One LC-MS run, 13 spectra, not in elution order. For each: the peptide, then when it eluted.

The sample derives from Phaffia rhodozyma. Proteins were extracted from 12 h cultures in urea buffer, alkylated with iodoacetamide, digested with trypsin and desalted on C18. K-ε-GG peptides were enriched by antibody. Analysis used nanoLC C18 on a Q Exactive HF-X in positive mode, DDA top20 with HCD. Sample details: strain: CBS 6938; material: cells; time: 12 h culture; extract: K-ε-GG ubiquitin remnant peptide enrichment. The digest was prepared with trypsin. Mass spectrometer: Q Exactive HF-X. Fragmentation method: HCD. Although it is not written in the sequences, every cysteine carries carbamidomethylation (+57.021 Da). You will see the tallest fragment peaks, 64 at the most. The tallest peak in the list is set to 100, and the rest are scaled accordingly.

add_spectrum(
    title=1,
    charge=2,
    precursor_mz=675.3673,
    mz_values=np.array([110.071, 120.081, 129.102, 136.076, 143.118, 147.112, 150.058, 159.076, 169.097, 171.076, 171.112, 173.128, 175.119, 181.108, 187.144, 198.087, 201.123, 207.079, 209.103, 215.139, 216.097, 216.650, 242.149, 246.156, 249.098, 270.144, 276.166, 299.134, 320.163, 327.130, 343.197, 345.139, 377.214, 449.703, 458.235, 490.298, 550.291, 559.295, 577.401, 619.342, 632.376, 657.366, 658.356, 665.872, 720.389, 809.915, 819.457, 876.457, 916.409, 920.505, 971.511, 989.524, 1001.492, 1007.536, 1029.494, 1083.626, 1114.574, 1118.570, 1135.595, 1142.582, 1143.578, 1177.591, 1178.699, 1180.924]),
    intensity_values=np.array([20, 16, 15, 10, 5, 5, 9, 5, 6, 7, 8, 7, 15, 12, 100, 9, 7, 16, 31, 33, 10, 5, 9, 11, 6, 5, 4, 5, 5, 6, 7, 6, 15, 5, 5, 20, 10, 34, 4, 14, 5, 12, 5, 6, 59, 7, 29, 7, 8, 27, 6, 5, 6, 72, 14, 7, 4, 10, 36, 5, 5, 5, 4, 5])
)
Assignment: TLQSTVTELTTR (99%)
Marked peaks:
int. TV-CO	173.128
y1	175.119
a2	187.144
int. QS-H2O	198.087
int. TV	201.123
b2	215.139
int. QS	216.097
int. LQ	242.149
y2	276.166
b3	343.197
y3	377.214
y4	490.298
y10-H2O 2+	559.295
y5	619.342
y6	720.389
y7	819.457
y8	920.505
y9-H2O	989.524
y9	1007.536
y10-NH3	1118.570
y10	1135.595
Elution time: 75.3 minutes

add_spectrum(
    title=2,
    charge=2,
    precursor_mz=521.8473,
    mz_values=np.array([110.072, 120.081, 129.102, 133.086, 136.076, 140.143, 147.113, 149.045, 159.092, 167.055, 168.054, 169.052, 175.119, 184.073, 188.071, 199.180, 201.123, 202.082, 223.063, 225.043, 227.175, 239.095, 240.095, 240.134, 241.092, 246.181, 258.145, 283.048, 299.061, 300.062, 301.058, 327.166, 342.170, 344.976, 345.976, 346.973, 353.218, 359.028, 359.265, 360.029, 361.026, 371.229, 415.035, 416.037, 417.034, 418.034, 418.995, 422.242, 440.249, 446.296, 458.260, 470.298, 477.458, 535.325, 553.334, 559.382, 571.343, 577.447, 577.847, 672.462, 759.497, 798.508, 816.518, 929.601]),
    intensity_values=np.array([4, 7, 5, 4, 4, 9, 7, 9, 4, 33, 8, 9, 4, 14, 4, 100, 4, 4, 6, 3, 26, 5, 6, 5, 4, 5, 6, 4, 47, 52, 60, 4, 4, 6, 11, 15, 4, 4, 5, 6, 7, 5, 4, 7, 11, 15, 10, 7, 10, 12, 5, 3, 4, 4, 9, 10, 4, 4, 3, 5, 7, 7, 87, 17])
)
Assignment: LLGSILSLVK (99%)
Marked peaks:
y1-H2O	129.102
y1	147.113
a2	199.180
b2	227.175
int. LGS-H2O	240.134
y2	246.181
int. LGS	258.145
b4-H2O	353.218
y3	359.265
b4	371.229
y4	446.296
y5	559.382
y6	672.462
y7	759.497
y8-H2O	798.508
y8	816.518
y9	929.601
Elution time: 88.0 minutes

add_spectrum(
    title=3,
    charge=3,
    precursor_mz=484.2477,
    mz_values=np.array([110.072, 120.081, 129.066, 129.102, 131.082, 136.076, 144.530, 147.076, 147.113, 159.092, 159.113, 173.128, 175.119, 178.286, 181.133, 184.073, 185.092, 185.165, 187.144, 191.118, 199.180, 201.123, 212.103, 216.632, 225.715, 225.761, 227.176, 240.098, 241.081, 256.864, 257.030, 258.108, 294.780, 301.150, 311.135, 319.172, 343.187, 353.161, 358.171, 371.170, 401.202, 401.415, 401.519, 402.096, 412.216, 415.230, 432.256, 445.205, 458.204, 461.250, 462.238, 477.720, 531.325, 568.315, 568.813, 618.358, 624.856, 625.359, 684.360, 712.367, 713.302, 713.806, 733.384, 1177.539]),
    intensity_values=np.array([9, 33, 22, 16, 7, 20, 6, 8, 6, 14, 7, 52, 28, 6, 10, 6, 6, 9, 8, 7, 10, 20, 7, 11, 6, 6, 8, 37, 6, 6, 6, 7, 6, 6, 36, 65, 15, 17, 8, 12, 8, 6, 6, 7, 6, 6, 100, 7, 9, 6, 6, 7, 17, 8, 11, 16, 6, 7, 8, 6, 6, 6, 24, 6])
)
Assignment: EQAFK(gg)DSVLGSR (99%)
Marked peaks:
F immonium	120.081
y1	175.119
y4 2+	216.632
b2-H2O	240.098
b2-NH3	241.081
b2	258.108
a3	301.150
b3-H2O	311.135
y3	319.172
int. K(gg)D	358.171
y4-NH3	415.230
y4	432.256
int. K(gg)DS	445.205
b4-H2O	458.204
int. AFK(gg)	461.250
y5	531.325
y6	618.358
y7	733.384
Elution time: 46.5 minutes

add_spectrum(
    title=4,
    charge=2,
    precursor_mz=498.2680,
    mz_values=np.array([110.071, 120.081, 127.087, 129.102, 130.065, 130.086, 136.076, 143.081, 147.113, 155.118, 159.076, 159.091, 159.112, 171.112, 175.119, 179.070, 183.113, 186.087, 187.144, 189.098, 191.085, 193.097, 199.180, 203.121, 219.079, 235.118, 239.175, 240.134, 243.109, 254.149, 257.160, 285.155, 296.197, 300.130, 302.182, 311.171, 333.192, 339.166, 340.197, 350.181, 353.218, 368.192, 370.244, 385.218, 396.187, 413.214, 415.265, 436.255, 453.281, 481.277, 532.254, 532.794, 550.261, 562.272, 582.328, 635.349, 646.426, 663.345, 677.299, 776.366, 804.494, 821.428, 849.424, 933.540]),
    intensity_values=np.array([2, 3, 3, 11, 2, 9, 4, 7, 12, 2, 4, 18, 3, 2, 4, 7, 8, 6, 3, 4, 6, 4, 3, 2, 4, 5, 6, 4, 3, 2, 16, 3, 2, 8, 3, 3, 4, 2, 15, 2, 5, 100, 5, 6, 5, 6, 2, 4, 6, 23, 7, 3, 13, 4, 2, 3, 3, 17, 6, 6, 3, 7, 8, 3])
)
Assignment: TRYELWK (85%)
Marked peaks:
y1-H2O	129.102
y1-NH3	130.086
Y immonium	136.076
y1	147.113
W immonium	159.091
y2	333.192
b4-H2O	532.254
b4	550.261
a5	635.349
b5	663.345
a6	821.428
b6	849.424
Elution time: 46.1 minutes

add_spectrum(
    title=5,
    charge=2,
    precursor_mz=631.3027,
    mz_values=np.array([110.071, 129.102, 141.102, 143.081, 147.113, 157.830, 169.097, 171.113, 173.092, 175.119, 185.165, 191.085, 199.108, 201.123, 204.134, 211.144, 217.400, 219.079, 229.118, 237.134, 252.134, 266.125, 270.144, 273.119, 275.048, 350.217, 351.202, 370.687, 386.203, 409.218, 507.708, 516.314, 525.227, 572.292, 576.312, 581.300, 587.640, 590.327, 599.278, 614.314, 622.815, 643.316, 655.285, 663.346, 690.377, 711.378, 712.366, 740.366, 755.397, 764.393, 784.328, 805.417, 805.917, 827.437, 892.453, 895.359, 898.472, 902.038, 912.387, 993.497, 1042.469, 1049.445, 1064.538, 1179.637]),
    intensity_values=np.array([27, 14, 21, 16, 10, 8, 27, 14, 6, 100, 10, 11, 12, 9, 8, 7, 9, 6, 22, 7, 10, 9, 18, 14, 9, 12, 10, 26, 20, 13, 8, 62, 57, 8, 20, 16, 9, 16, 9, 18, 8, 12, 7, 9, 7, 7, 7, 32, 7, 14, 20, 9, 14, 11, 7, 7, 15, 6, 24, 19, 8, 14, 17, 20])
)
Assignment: IVHQEMDAYR (99%)
Marked peaks:
H immonium	110.071
y1	175.119
a2	185.165
b3	350.217
y3	409.218
y8 2+	525.227
y5	655.285
y6	784.328
y7-NH3	895.359
y7	912.387
y8	1049.445
Another precursor seems to contribute: TPATQTSPQFGK, charge 2, m/z 631.82; its peaks: y1 147.113, b2 199.108, y2 204.134, b3 270.144, y3 351.202, y5 576.312, y6 663.346, y7 764.393, y8 892.453, y9 993.497, y10 1064.538
Elution time: 27.0 minutes

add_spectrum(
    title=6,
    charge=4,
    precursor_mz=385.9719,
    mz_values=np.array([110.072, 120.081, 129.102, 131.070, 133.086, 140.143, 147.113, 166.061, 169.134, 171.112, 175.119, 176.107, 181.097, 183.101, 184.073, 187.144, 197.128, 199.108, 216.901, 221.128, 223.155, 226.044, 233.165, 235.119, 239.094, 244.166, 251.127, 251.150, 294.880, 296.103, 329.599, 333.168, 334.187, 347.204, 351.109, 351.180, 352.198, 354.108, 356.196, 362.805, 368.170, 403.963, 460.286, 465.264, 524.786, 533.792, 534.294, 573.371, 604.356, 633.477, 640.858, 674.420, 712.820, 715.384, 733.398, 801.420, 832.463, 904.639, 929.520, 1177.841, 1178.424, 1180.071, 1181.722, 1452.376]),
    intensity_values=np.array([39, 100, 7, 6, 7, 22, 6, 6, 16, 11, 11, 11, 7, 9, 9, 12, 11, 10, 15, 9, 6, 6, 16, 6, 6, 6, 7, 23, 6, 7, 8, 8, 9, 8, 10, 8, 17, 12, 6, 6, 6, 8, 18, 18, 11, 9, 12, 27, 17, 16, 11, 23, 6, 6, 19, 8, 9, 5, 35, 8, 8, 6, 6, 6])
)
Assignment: LFTLHPVEGFRPK (99%)
Marked peaks:
H immonium	110.072
F immonium	120.081
y1-H2O	129.102
y1	147.113
a2	233.165
y2	244.166
int. HPV	334.187
int. TLH	352.198
y9 3+	356.196
y8 2+	465.264
y9-H2O 2+	524.786
y9 2+	533.792
y9 2+ iso1	534.294
y5	604.356
y11 2+	640.858
y6-H2O	715.384
y6	733.398
y7	832.463
y8	929.520
Elution time: 68.2 minutes

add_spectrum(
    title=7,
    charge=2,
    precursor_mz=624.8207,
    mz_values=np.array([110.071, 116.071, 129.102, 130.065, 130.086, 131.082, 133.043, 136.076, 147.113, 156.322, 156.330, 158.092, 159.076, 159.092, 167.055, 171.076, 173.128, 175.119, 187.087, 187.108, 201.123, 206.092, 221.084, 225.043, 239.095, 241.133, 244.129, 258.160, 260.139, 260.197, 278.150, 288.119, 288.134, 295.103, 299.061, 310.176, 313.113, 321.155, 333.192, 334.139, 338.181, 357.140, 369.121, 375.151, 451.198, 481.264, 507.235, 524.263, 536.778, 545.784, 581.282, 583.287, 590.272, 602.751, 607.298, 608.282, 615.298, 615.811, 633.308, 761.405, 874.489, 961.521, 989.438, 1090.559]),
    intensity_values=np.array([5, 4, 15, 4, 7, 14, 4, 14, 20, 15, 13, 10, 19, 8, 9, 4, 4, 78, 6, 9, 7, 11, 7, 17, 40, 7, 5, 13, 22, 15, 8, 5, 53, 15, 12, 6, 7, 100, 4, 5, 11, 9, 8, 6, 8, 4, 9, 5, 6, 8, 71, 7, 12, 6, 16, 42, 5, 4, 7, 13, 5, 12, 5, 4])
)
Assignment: SAESIKDEELK (99%)
Marked peaks:
y1-H2O	129.102
y1-NH3	130.086
a2	131.082
y1	147.113
b2	159.076
y2	260.197
b3	288.119
b4-H2O	357.140
b4	375.151
y8 2+	481.264
y9-H2O 2+	536.778
y9 2+	545.784
y5-H2O	615.298
precursor-H2O 2+	615.811
y5	633.308
y6	761.405
y7	874.489
y8	961.521
b9	989.438
y9	1090.559
Elution time: 25.3 minutes

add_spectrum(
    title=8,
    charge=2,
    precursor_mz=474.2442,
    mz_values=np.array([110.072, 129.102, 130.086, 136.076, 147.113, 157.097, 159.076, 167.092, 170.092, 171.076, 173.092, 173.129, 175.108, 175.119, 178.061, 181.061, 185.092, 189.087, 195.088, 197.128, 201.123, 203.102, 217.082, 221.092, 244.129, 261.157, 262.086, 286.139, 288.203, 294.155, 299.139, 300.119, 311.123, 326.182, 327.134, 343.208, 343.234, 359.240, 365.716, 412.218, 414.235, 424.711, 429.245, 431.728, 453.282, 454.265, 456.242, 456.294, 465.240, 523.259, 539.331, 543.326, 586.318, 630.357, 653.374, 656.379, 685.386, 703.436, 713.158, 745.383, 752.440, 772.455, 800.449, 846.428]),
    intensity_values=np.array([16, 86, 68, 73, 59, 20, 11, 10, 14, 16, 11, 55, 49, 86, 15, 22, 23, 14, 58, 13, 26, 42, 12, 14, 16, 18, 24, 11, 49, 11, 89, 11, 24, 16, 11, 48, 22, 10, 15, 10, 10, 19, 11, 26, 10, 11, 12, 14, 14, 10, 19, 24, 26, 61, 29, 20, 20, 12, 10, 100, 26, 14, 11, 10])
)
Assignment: TTDSSIPAR (99%)
Marked peaks:
a2	175.108
y1	175.119
b2-H2O	185.092
b2	203.102
b3-H2O	300.119
y3-NH3	326.182
y3	343.208
y4	456.294
precursor-H2O 2+	465.240
y5	543.326
y6	630.357
y7	745.383
y8	846.428
Elution time: 15.8 minutes

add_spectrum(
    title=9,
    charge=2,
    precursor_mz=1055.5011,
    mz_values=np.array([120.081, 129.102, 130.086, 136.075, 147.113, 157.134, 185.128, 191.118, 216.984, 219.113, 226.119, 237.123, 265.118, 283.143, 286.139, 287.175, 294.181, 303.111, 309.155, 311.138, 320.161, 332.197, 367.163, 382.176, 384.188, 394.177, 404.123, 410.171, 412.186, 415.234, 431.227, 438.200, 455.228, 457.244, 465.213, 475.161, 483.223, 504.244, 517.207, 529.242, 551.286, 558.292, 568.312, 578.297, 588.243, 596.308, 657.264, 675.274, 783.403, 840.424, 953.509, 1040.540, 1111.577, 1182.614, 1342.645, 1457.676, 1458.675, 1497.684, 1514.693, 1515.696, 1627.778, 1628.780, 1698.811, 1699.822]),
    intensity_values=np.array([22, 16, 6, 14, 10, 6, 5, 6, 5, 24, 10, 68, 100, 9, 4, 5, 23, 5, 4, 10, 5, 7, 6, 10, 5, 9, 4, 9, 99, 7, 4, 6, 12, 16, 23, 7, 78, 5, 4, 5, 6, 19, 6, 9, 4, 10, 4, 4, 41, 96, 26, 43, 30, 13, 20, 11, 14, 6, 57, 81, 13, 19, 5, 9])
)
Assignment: TYFAIGDCAASLGPQTYFK (99%)
Marked peaks:
F immonium	120.081
y1-H2O	129.102
y1-NH3	130.086
Y immonium	136.075
y1	147.113
int. AI-CO	157.134
int. AI	185.128
int. FA-CO	191.118
int. FA	219.113
int. PQ	226.119
a2	237.123
b2	265.118
int. YF-CO	283.143
int. IGD	286.139
y2	294.181
int. CAA	303.111
int. YF	311.138
int. FAI	332.197
int. YFA	382.176
a3	384.188
b3-H2O	394.177
int. GDCA	404.123
b3	412.186
a4	455.228
y3	457.244
b4-H2O	465.213
b4	483.223
y4	558.292
a5	568.312
b5-H2O	578.297
b5	596.308
y6	783.403
y7	840.424
y8	953.509
y9	1040.540
y10	1111.577
y11	1182.614
y12	1342.645
y13	1457.676
y13 iso1	1458.675
y14	1514.693
y14 iso1	1515.696
y15	1627.778
y15 iso1	1628.780
y16	1698.811
y16 iso1	1699.822
Elution time: 86.6 minutes

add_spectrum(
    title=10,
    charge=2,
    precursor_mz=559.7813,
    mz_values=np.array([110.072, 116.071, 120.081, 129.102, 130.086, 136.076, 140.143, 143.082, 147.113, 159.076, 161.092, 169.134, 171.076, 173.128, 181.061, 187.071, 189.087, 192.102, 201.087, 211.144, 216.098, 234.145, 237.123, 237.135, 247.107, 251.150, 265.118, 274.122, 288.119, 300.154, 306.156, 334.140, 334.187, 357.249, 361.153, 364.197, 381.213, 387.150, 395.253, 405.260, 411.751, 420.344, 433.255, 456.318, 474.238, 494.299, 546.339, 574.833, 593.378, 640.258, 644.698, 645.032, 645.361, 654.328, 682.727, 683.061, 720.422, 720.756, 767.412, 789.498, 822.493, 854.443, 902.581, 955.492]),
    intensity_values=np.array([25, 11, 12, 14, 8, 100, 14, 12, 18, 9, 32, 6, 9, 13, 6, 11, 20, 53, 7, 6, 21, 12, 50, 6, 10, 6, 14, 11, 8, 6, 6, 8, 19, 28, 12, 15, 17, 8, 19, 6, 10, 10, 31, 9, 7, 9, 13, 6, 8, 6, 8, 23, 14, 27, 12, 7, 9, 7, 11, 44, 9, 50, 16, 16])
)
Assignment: YTSICLFSK (99%)
Marked peaks:
F immonium	120.081
y1-H2O	129.102
y1-NH3	130.086
Y immonium	136.076
y1	147.113
y2	234.145
a2	237.123
b2-H2O	247.107
b2	265.118
b3-H2O	334.140
int. SIC	361.153
y3	381.213
int. SICL	474.238
y4	494.299
y5	654.328
y6	767.412
y7	854.443
y8	955.492
Another precursor seems to contribute: TSTGEEAVLPVHVPLK, charge 3, m/z 559.65; its peaks: b2 189.087, y3 357.249, y4 456.318, y5 593.378, y7 789.498, y8 902.581
Elution time: 71.8 minutes

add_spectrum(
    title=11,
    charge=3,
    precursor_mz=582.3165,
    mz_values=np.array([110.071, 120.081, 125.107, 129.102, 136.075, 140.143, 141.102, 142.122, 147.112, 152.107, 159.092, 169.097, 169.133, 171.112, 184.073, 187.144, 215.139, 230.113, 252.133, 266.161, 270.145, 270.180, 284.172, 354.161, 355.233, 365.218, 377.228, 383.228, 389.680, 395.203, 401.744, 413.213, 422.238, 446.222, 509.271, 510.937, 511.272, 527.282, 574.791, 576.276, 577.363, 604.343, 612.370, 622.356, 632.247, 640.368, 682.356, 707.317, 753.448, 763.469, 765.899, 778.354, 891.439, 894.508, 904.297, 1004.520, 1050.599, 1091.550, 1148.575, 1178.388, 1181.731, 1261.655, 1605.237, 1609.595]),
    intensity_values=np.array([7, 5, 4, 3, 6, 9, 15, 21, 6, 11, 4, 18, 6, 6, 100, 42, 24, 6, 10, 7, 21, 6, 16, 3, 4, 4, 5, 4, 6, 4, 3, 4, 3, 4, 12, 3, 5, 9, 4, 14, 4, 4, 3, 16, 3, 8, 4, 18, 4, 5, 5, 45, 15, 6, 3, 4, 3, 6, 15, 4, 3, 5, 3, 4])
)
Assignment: LTPATLGSLIAMYEHK (99%)
Marked peaks:
H immonium	110.071
y1-H2O	129.102
Y immonium	136.075
int. PA-CO	141.102
y1	147.112
int. PA	169.097
int. LG	171.112
a2	187.144
b2	215.139
int. TPA-H2O	252.133
y2-H2O	266.161
int. TPA	270.145
y2	284.172
y5 2+	354.161
a4	355.233
b4-H2O	365.218
b4	383.228
y6 2+	389.680
y3-H2O	395.203
y3	413.213
y7 2+	446.222
y14 3+	510.937
y14 3+ iso1	511.272
int. PATLGS	527.282
y10 2+	574.791
y4	576.276
y5	707.317
y14 2+	765.899
y6	778.354
y7	891.439
y8	1004.520
y9	1091.550
y10	1148.575
y11	1261.655
Elution time: 88.3 minutes

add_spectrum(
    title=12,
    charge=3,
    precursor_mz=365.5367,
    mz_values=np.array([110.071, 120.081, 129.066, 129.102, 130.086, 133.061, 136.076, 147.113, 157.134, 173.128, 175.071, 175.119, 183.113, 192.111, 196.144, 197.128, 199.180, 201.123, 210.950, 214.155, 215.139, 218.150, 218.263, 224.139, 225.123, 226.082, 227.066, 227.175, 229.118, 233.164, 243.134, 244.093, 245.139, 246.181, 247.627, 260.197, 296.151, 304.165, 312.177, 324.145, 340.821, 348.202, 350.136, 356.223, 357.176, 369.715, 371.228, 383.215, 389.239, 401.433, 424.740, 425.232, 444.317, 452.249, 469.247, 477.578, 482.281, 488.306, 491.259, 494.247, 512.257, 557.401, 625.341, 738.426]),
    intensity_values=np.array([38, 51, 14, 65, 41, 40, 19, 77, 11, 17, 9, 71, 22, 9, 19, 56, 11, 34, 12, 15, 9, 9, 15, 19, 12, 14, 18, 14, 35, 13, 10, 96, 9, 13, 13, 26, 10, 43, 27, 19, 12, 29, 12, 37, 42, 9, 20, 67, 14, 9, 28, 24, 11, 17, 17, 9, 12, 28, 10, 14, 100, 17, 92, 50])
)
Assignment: LDQLLEAHR (99%)
Marked peaks:
H immonium	110.071
y1	175.119
y3 2+	192.111
int. LL-CO	199.180
a2	201.123
int. LE-CO	215.139
int. LE-H2O	225.123
int. LL	227.175
b2	229.118
int. LE	243.134
int. DQ	244.093
y4-H2O 2+	247.627
y5-H2O 2+	304.165
y2	312.177
b3	357.176
y6 2+	369.715
y3	383.215
y7-H2O 2+	424.740
y7-NH3 2+	425.232
b4-H2O	452.249
y8 2+	491.259
y4-H2O	494.247
y4	512.257
y5	625.341
y6	738.426
Elution time: 35.4 minutes

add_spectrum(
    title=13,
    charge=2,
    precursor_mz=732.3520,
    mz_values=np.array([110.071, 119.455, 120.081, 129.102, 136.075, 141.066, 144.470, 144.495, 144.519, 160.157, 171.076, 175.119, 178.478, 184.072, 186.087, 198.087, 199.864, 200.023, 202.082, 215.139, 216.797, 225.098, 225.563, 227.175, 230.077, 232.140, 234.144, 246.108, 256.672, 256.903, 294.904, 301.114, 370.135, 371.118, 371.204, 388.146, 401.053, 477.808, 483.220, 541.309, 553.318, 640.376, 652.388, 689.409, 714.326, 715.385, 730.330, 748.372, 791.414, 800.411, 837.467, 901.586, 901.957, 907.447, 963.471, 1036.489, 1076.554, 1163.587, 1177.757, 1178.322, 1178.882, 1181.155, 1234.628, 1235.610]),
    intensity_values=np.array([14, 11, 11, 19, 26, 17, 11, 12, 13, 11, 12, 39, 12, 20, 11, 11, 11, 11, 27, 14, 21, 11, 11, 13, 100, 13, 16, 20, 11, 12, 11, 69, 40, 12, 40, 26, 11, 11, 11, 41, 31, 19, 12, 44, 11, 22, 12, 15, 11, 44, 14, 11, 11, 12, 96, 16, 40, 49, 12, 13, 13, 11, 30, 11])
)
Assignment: NDASLYCVGLHSK (99%)
Marked peaks:
H immonium	110.071
y1-H2O	129.102
Y immonium	136.075
a2	202.082
int. HS	225.098
b2	230.077
y2	234.144
b3	301.114
b4-H2O	370.135
b4-NH3	371.118
y3	371.204
b4	388.146
b5-H2O	483.220
y5	541.309
y6	640.376
y7	800.411
y8	963.471
y9	1076.554
y10	1163.587
y11	1234.628
Elution time: 49.0 minutes